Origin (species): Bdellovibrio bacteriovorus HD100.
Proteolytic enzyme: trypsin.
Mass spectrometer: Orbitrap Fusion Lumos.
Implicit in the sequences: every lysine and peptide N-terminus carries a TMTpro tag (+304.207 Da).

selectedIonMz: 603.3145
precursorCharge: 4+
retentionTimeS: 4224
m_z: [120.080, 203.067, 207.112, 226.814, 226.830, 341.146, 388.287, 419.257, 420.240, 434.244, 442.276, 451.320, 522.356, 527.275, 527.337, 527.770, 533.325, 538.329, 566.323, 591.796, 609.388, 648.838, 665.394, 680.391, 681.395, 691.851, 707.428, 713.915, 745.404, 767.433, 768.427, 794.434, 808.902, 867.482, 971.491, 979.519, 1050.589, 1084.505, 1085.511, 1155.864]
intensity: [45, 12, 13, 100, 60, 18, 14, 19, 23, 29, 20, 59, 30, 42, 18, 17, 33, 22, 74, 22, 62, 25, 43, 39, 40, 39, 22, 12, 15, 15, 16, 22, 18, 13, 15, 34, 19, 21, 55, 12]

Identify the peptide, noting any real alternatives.
GGFVESFSLEGEPQDVPRR
Confidence: 99%
Also possible: -

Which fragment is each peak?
{"y4": 527.34, "y7": 867.48, "y7++": 434.24, "y9++": 527.28, "y10++": 591.80, "y12++": 691.85, "y14++": 808.90, "b2": 419.26, "b3": 566.32, "b4": 665.39, "b5": 794.43, "a3": 538.33, "int PQD": 341.15, "Imm-F": 120.08}

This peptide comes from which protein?
Mannose-6-phosphate isomerase (manA, Q6MJ64), residues 27 to 45.

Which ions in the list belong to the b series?
b2, b3, b4 and b5.

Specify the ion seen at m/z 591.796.
m/z 591.796 is assigned as y10++, that is, the last 10 residues (EGEPQDVPRR), charge 2+.

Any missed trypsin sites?
The sequence shows 1: after R18.